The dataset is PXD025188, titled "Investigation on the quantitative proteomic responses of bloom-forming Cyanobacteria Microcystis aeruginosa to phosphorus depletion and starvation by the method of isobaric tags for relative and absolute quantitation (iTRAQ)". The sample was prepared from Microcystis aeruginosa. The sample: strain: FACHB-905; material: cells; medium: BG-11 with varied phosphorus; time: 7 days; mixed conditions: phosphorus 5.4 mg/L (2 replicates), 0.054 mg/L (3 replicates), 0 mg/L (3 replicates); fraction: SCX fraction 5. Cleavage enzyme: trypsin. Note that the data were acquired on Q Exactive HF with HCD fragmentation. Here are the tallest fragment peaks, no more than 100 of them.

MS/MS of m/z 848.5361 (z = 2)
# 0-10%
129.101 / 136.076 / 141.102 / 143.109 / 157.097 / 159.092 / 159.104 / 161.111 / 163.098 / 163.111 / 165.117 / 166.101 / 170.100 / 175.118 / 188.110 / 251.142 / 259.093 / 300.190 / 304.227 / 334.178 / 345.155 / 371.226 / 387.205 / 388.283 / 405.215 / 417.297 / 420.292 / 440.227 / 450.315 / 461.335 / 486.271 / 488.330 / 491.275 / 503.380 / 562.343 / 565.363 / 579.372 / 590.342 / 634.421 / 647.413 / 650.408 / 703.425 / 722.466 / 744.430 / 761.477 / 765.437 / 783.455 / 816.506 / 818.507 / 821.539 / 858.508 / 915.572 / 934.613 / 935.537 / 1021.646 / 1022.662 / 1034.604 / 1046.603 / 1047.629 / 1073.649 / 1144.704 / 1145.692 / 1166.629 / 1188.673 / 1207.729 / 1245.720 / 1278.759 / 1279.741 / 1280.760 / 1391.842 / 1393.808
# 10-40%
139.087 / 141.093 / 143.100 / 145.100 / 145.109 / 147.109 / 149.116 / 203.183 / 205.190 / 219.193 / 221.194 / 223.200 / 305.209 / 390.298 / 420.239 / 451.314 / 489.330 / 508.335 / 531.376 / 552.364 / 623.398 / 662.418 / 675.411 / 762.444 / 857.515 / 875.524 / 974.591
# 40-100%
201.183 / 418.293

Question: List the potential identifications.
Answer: [+304.2054]-IAWSIVVATK[+304.2054], probability 99%

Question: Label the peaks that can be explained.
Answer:
159.092,imm W
300.190,internal SIV
305.209,cleaved tag
345.155,internal AWS
371.226,internal VVAT
390.298,a1
418.293,b1
451.314,y1
461.335,a2
486.271,internal WSIV
489.330,b2
552.364,y2
623.398,y3
647.413,a3
675.411,b3
722.466,y4
744.430,b4-H2O
762.444,b4
821.539,y5
857.515,b5-H2O
875.524,b5
934.613,y6
974.591,b6
1021.646,y7
1073.649,b7
1144.704,b8
1207.729,y8
1278.759,y9

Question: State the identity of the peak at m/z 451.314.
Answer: The signal at m/z 451.314 corresponds to y1, namely the last residue (K), charge 1+.

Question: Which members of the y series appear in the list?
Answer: y1, y2, y3, y4, y5, y6, y7, y8 and y9.

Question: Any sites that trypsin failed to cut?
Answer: No site was missed.

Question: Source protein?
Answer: Phycobilisome rod-core linker polypeptide (cpcG, B0JVR3), residues 123 to 132.